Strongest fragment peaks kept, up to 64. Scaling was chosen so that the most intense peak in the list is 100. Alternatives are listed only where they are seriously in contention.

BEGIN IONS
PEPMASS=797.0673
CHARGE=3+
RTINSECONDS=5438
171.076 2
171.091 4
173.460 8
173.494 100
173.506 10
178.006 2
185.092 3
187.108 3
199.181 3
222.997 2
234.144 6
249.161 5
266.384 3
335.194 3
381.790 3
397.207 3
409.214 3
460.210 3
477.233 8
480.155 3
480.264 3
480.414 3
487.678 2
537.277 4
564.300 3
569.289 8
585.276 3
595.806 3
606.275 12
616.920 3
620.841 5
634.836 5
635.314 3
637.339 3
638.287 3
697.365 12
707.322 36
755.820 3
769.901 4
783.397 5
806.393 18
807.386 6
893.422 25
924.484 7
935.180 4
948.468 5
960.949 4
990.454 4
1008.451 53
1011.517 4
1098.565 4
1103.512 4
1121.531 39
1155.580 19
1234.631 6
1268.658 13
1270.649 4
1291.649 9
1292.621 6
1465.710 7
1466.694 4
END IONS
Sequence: no reliable match
Precursor neutral mass: 2388.180 Da

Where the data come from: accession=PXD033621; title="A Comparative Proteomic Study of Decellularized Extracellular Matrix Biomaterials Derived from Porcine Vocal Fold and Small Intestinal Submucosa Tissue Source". Derived from Sus scrofa. Cleavage enzyme: trypsin. Instrument = Orbitrap Fusion.